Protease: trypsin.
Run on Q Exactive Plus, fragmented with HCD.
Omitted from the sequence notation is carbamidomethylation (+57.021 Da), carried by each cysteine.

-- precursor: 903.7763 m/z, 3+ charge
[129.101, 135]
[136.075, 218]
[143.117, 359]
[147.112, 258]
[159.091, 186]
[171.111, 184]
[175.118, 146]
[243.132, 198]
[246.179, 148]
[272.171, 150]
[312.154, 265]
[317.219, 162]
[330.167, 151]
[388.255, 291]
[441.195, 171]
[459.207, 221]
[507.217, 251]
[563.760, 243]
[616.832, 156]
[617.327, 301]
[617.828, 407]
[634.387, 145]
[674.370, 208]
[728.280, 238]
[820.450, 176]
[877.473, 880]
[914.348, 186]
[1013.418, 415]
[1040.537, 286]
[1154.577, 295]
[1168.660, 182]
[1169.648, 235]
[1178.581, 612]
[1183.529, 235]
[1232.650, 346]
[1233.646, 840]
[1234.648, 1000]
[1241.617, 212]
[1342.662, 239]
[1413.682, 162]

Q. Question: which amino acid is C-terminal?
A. Lysine (K).

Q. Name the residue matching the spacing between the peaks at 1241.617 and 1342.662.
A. Spacing 101.045 -> threonine (T), residue mass 101.048.

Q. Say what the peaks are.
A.
y1: 147.112
y2: 246.179
y3: 317.219
y4: 388.255
y6: 634.387
y8: 820.450
y9: 877.473
y10: 1040.537
y11: 1154.577
y12: 1241.617
y13: 1342.662
y14: 1413.682
b2: 171.111
b11: 1183.529
y1-H2O: 129.101
a2: 143.117
imm Y: 136.075
imm W: 159.091

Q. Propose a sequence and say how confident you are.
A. AVPSEANNDWVLATSNYGGEFVAAVK
How sure: 0.99

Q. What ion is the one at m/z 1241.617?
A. Peak at m/z 1241.617, assigned y12: the last 12 residues (SNYGGEFVAAVK), charge 1+.

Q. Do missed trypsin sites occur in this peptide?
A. No site was missed.

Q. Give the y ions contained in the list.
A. y1, y2, y3, y4, y6, y8, y9, y10, y11, y12, y13 and y14.

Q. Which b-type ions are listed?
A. b2 and b11.